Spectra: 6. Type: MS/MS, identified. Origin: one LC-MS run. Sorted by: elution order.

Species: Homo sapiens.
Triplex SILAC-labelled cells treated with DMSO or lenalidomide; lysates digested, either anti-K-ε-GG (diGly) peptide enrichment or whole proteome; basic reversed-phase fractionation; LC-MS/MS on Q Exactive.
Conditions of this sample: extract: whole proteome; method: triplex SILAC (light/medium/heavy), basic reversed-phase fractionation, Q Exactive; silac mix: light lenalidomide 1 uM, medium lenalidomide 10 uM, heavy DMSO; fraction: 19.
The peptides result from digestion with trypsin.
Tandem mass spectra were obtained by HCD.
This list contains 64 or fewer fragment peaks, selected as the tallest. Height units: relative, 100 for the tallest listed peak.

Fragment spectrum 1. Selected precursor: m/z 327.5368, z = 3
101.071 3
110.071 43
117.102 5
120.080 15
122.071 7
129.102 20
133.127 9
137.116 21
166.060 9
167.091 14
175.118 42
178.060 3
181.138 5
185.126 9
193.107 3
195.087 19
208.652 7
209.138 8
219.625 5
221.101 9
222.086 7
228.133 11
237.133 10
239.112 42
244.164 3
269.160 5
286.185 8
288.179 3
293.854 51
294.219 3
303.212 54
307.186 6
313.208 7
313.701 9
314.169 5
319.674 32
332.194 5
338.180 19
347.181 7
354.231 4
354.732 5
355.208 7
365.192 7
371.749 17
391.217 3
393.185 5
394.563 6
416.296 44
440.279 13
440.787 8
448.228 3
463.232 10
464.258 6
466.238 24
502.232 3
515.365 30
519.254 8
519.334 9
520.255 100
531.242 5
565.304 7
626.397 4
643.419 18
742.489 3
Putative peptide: THVQVIKR
Reliability: 99%
PTMs: none
Bonds covered: 7 of 7
Source protein: Histone deacetylase 7 (HDAC7, Q8WUI4)
Stretches of unproven order: none
Explained peaks: y1 at 175.118 | y2 at 303.212 | y3 at 416.296 | y3 2+ at 208.652 | y4 at 515.365 | y5 at 643.419 | y6 at 742.489 | y6 2+ at 371.749 | y7 2+ at 440.279 | y7 3+ at 293.854 | b2 at 239.112 | b3 at 338.180 | b4 at 466.238 | b5 at 565.304 | y2-NH3 at 286.185 | y5-NH3 at 626.397 | y5-NH3 2+ at 313.701 | b2-H2O at 221.101 | b4-H2O at 448.228 | int. HV-CO at 209.138 | int. VQ at 228.133 | int. HV at 237.133 | int. HVQ at 365.192 | int. HVQV at 464.258 | Imm-Q at 101.071 | Imm-H at 110.071

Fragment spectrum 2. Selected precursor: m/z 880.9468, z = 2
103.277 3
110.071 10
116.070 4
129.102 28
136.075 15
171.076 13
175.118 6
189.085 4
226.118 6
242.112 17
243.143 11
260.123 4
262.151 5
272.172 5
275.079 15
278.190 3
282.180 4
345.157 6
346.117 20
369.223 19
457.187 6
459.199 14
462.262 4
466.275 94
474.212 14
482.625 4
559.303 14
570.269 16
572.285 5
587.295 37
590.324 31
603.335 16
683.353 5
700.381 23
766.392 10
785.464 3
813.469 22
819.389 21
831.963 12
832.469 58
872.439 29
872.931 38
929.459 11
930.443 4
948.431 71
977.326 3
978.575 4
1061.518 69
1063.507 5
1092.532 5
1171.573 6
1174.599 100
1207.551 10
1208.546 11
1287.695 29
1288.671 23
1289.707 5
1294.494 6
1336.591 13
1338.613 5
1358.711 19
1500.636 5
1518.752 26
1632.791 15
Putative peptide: KNC[Carbamidomethyl]AILIENDQSISR
Reliability: 99%
PTMs: carbamidomethylation on C3
Bonds covered: 12 of 14
Source protein: Nibrin (NBN, O60934)
Stretches of unproven order: N9-D10, S12-I13
Explained peaks: y1 at 175.118 | y2 at 262.151 | y4 at 462.262 | y5 at 590.324 | y7 at 819.389 | y8 at 948.431 | y9 at 1061.518 | y10 at 1174.599 | y11 at 1287.695 | y12 at 1358.711 | y13 at 1518.752 | y14 at 1632.791 | b2 at 243.143 | b4 at 474.212 | b5 at 587.295 | b6 at 700.381 | b7 at 813.469 | b10 at 1171.573 | y8-H2O at 930.443 | b2-NH3 at 226.118 | b4-NH3 at 457.187 | b5-NH3 at 570.269 | b6-NH3 at 683.353 | a5 at 559.303 | a7 at 785.464 | precursor-NH3 2+ at 872.439 | int. NC[Carbamidomethyl] at 275.079 | int. C[Carbamidomethyl]AI at 345.157 | int. NC[Carbamidomethyl]A at 346.117 | int. NC[Carbamidomethyl]AI at 459.199

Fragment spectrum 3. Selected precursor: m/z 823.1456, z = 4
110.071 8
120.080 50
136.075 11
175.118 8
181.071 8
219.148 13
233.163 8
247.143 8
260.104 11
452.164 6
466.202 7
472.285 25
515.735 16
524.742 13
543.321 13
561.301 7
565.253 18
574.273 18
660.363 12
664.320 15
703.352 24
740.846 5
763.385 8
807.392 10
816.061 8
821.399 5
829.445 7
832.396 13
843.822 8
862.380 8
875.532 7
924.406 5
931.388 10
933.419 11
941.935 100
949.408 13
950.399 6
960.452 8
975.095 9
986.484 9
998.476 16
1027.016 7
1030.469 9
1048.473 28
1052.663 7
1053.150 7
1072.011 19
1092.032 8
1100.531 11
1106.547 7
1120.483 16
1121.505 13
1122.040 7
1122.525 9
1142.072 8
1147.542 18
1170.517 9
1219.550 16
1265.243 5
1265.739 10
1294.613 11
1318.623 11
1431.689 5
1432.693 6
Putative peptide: VC[Carbamidomethyl]MDKEVSVVFIPC[Carbamidomethyl]GHLVVC[Carbamidomethyl]QEC[Carbamidomethyl]APSLR
Reliability: 99%
PTMs: carbamidomethylation on C2, carbamidomethylation on C14, carbamidomethylation on C20 and carbamidomethylation on C23
Bonds covered: 17 of 27
Source protein: Baculoviral IAP repeat-containing protein 2 (BIRC2, Q13490)
Stretches of unproven order: V1-C2, M3-V7, P13-H16, P25-L27
Explained peaks: y1 at 175.118 | y4 at 472.285 | y5 at 543.321 | y6 at 703.352 | y7 at 832.396 | y8 at 960.452 | y9 at 1120.483 | y10 at 1219.550 | y11 at 1318.623 | y12 at 1431.689 | y16 2+ at 941.935 | y17 2+ at 998.476 | y18 2+ at 1072.011 | b2 at 260.104 | b7 at 862.380 | b8 at 949.408 | b9 at 1048.473 | b9 2+ at 524.742 | b10 at 1147.542 | b10 2+ at 574.273 | b11 at 1294.613 | y16-NH3 2+ at 933.419 | b8-H2O at 931.388 | b8-H2O 2+ at 466.202 | b9-H2O at 1030.469 | b9-H2O 2+ at 515.735 | int. VF-CO at 219.148 | int. VF at 247.143 | int. PC[Carbamidomethyl]GHL at 565.253 | int. PC[Carbamidomethyl]GHLV at 664.320 | Imm-H at 110.071 | Imm-F at 120.080 | y12 isotope at 1432.693

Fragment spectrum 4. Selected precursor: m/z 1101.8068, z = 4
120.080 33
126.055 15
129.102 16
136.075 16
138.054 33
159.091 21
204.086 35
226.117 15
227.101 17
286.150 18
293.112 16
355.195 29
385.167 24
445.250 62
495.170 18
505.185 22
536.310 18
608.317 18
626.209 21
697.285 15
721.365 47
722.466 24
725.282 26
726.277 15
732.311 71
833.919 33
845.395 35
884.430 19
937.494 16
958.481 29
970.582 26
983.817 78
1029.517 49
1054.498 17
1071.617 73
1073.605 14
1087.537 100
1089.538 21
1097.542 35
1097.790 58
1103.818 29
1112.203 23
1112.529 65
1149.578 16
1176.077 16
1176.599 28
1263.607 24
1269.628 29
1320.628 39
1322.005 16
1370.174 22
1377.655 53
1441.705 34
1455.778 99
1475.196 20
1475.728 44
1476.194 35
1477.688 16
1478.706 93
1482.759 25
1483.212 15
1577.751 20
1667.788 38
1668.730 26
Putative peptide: [Acetyl]-SRPLLITFTPATDPSDLWKDGQQQPQPEKPESTLDGAAAR
Reliability: 90%
PTMs: acetylation on the N-terminus
Bonds covered: 9 of 39
Source protein: G patch domain and ankyrin repeat-containing protein 1 (GPANK1, O95872)
Stretches of unproven order: S1-R2, P3-T9, P10-D13, P14-W18, K19-Q24, P25-Q26, P27-E28, P30-D35, G36-R40
Explained peaks: y5 at 445.250 | y11 at 1087.537 | y12 2+ at 608.317 | y14 2+ at 721.365 | y16 2+ at 833.919 | y22 2+ at 1176.077 | y27 3+ at 983.817 | b2 at 286.150 | b9 at 1071.617 | b9 2+ at 536.310 | b13 at 1455.778 | precursor-NH3 4+ at 1097.542 | int. PEK at 355.195 | int. PATD at 385.167 | Imm-F at 120.080 | Imm-W at 159.091 | precursor-NH3 4+ isotope at 1097.790

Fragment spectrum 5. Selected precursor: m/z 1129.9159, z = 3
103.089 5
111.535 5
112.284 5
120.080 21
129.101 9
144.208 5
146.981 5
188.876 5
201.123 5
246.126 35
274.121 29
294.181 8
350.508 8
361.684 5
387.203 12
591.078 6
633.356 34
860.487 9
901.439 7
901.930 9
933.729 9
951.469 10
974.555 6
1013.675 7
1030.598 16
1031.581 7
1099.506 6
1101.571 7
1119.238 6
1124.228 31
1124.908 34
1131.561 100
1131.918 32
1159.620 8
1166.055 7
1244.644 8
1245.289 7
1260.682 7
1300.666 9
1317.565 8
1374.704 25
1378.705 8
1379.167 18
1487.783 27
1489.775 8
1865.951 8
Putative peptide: C[Carbamidomethyl]LLNETTNNKNEKELVLNTEGINLPELFK
Reliability: 90%
PTMs: carbamidomethylation on C1
Bonds covered: 11 of 28
Source protein: DNA-directed RNA polymerase I subunit RPA1 (POLR1A, O95602)
Stretches of unproven order: C1-L2, N4-L15, G21-I22, N23-L24, P25-L27, F28-K29
Explained peaks: y2 at 294.181 | y5 at 633.356 | y7 at 860.487 | y9 at 1030.598 | y10 at 1159.620 | y11 at 1260.682 | y12 at 1374.704 | y13 at 1487.783 | b2 at 274.121 | b3 at 387.203 | b15 2+ at 901.439 | y1-H2O at 129.101 | a2 at 246.126 | precursor-NH3 3+ at 1124.228 | Imm-F at 120.080

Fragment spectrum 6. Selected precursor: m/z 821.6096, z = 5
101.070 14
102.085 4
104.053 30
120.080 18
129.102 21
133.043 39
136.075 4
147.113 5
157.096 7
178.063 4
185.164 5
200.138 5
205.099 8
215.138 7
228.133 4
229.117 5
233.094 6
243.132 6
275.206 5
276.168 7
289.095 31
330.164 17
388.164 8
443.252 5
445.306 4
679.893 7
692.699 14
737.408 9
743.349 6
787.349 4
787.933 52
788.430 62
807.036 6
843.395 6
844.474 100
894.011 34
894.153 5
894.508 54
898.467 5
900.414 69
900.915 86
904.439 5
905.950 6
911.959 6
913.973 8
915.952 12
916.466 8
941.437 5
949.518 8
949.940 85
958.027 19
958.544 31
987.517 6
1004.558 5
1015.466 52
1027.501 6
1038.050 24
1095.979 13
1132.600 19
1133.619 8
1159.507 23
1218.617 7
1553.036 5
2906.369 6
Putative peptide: FKITNDC[Carbamidomethyl]PEHLESIDVMC[Carbamidomethyl]QVLTDLIDEEVKSGIKK
Reliability: 90%
PTMs: carbamidomethylation on C7 and carbamidomethylation on C18
Bonds covered: 14 of 34
Source protein: Lysophospholipase-like protein 1 (LYPLAL1, Q5VWZ2)
Stretches of unproven order: F1-K2, I3-D15, D26-S31, G32-I33
Explained peaks: y1 at 147.113 | y2 at 275.206 | y4 at 445.306 | y10 at 1132.600 | y12 2+ at 679.893 | y13 2+ at 737.408 | y14 2+ at 787.933 | y15 2+ at 844.474 | y16 2+ at 894.011 | y17 2+ at 958.027 | y18 2+ at 1038.050 | b2 at 276.168 | b15 2+ at 900.414 | b16 2+ at 949.940 | b17 2+ at 1015.466 | b19 2+ at 1159.507 | y1-H2O at 129.102 | y17-NH3 2+ at 949.518 | b16-NH3 2+ at 941.437 | int. QV-CO at 200.138 | int. IT at 215.138 | int. QV at 228.133 | int. ID at 229.117 | int. LE at 243.132 | int. C[Carbamidomethyl]Q at 289.095 | int. LES at 330.164 | int. C[Carbamidomethyl]QV at 388.164 | Imm-Q at 101.070 | Imm-M at 104.053 | Imm-F at 120.080 | Imm-C(cam) at 133.043 | y14 2+ isotope at 788.430 | y16 2+ isotope at 894.508 | b15 2+ isotope at 900.915